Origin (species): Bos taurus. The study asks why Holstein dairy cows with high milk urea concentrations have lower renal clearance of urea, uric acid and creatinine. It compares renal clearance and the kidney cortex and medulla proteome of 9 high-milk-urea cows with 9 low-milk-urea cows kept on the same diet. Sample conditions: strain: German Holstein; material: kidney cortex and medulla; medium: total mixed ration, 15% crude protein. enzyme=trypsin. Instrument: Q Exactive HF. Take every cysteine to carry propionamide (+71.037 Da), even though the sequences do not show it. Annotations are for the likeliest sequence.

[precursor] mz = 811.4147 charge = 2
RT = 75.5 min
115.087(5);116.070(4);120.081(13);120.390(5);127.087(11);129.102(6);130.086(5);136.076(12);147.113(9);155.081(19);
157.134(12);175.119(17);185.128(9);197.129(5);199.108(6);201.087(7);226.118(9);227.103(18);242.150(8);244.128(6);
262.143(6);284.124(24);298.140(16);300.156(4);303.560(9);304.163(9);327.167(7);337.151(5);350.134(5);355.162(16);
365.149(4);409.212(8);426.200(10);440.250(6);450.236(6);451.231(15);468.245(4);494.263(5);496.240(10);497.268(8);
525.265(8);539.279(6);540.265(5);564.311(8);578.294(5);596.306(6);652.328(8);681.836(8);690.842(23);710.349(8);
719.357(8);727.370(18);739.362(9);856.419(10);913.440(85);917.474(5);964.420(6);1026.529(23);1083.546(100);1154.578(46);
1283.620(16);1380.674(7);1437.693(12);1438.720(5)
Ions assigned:
  120.081 F immonium
  127.087 int GP-CO
  136.076 Y immonium
  155.081 int GP
  157.134 a2
  175.119 y1
  185.128 b2
  199.108 int PQ[+0.9840]-CO
  201.087 int Q[+0.9840]A
  226.118 int AGP
  227.103 int PQ[+0.9840]
  242.150 b3
  284.124 int GPQ[+0.9840]
  298.140 int PQ[+0.9840]A
  300.156 int LGE
  304.163 y2
  350.134 int GEY
  355.162 int AGPQ[+0.9840]
  440.250 a5
  450.236 b5-H2O
  451.231 y3
  468.245 b5
  525.265 int PQ[+0.9840]AGLG
  539.279 b6
  564.311 y4
  578.294 b7-H2O
  596.306 b7
  681.836 y12-H2O++
  690.842 y12++
  710.349 y5-NH3
  719.357 y13++
  727.370 y5
  856.419 y6
  913.440 y7
  1026.529 y8
  1083.546 y9
  1154.578 y10
  1283.620 y11
  1380.674 y12
  1437.693 y13
ID: LAGPQ[+0.9840]AGLGEYLFER
P(correct): 0.99
Mods: deamidation on Q5
Formula: C74H112N18O23
Mass error: +0.0 ppm
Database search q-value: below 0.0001
Residues the ladder does not order: L1-A2